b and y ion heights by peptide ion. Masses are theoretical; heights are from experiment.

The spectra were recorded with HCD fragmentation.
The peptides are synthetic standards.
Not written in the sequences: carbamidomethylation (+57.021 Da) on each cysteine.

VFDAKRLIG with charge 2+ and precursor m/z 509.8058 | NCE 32
247.144	170 b2
293.705	50 y5^2+
329.224	170 y6^2+
362.171	250 b3
386.737	270 y7^2+
433.208	40 b4
458.309	509 y4
460.272	769 y8^2+
561.303	20 b5
586.404	340 y5
657.441	420 y6
772.468	999 y7
919.536	220 y8

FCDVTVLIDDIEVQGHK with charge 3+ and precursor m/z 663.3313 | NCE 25
147.113	59 y1
308.106	441 b2
341.193	88 y3
349.185	15 y6^2+
405.727	15 y7^2+
423.133	264 b3
463.241	44 y8^2+
469.252	88 y4
520.754	88 y9^2+
522.202	88 b4
568.320	118 y5
577.296	118 y10^2+
623.249	29 b5
633.838	220 y11^2+
683.372	132 y12^2+
697.363	250 y6
722.318	162 b6
733.896	411 y13^2+
783.430	191 y14^2+
810.447	88 y7
835.402	103 b7
840.944	999 y15^2+
920.959	264 y16^2+
925.474	118 y8
948.486	15 b8
1040.501	455 y9
1153.585	206 y10
1178.540	59 b10
1266.669	147 y11

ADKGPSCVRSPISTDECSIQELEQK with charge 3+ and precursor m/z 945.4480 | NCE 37
147.113	662 y1
187.071	275 b2
275.171	887 y2
315.166	462 b3
372.188	999 b4
404.214	437 y3
517.298	824 y4
646.341	787 y5
774.399	687 y6
786.378	275 b15^2+
850.899	362 b16^2+
887.483	300 y7
974.430	562 b18^2+
1058.505	250 b10
1232.078	237 y21^2+
1260.589	487 y22^2+
1263.589	237 y10

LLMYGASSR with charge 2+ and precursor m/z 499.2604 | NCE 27
175.119	10 y1
227.175	549 b2
320.656	10 y6^2+
349.183	30 y3
358.216	80 b3
386.176	80 y7^2+
420.220	50 y4
442.718	10 y8^2+
477.242	460 y5
640.305	619 y6
771.345	999 y7
884.429	110 y8

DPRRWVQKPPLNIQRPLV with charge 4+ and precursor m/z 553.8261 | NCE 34
118.086	50 y1
328.223	20 y3
363.237	20 y6^2+
388.553	30 b9^3+
420.259	130 y7^2+
458.598	60 b11^3+
484.324	70 y4
525.327	999 y9^2+
533.799	10 b8^2+
534.307	10 b13^3+
573.853	20 y10^2+
612.383	250 y5
687.394	90 b11^2+
725.467	110 y6
744.415	10 b12^2+
839.510	100 y7

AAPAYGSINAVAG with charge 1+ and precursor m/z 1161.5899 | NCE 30
240.134	448 b3
311.171	568 b4
474.235	586 b5
531.256	379 b6
618.288	655 b7
731.372	413 b8
845.415	620 b9
916.452	999 b10
1015.521	517 b11
1019.516	655 y11

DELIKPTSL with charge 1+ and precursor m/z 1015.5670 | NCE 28
245.077	210 b2
358.161	999 b3
417.234	160 y4
471.245	400 b4
545.329	330 y5
658.413	50 y6
696.393	40 b6
771.497	30 y7
884.472	50 b8
900.540	30 y8

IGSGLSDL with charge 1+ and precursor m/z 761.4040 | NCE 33
132.102	60 y1
171.113	180 b2
247.129	130 y2
258.145	330 b3
315.166	999 b4
334.161	190 y3
428.250	240 b5
447.245	50 y4
504.266	70 y5
515.282	70 b6
591.298	50 y6
630.309	240 b7
648.320	130 y7

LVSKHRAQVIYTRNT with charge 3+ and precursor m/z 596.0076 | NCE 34
213.160	100 b2
300.192	10 b3
460.775	60 b8^2+
491.257	30 y4
510.309	50 b9^2+
566.851	20 b10^2+
611.339	80 y10^2+
654.321	130 y5
679.868	420 y11^2+
743.916	130 y12^2+
767.405	80 y6
787.432	999 y13^2+
836.966	120 y14^2+
866.473	30 y7
920.542	20 b8
994.532	10 y8
1065.569	20 y9

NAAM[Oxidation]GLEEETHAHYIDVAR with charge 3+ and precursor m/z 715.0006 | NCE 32
175.119	130 y1
186.087	420 b2
246.156	50 y2
257.124	280 b3
345.224	290 y3
404.160	60 b4
437.233	20 y7^2+
460.251	90 y4
472.751	30 y8^2+
541.281	100 y9^2+
573.336	100 y5
591.804	160 y10^2+
656.326	100 y11^2+
720.847	200 y12^2+
736.399	240 y6
785.368	370 y13^2+
841.910	160 y14^2+
870.421	999 y15^2+
873.458	310 y7
943.939	310 y16^2+
949.423	40 b17^2+
979.457	190 y17^2+
1081.554	120 y9
1182.601	70 y10
1311.644	40 y11
1440.687	30 y12

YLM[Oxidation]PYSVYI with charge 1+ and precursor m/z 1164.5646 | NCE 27
277.155	130 b2
295.165	100 y2
424.190	889 b3
481.266	40 y4
521.243	140 b4
684.306	280 b5
741.382	999 y6
771.338	170 b6
870.407	350 b7
888.417	130 y7
1033.470	110 b8

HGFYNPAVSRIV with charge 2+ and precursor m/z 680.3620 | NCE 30
195.088	929 b2
342.156	460 b3
474.303	180 y4
505.219	240 b4
573.372	70 y5
619.262	430 b5
621.823	140 b11^2+
644.409	70 y6
741.462	999 y7
787.352	50 b7
855.505	420 y8
886.421	60 b8
1018.568	559 y9
1165.636	539 y10
1222.658	709 y11

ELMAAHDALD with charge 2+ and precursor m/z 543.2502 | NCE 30
134.045	999 y1
243.134	685 b2
247.129	372 y2
570.252	294 y5
641.289	392 y6
712.326	627 y7
768.334	98 b7
839.372	744 b8
843.367	979 y8
952.456	196 b9

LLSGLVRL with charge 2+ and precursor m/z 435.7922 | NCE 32
132.102	20 y1
227.175	80 b2
288.203	10 y2
370.245	20 b7^2+
387.271	40 y3
500.355	30 y4
557.377	110 y5
644.409	999 y6
739.482	30 b7
757.493	150 y7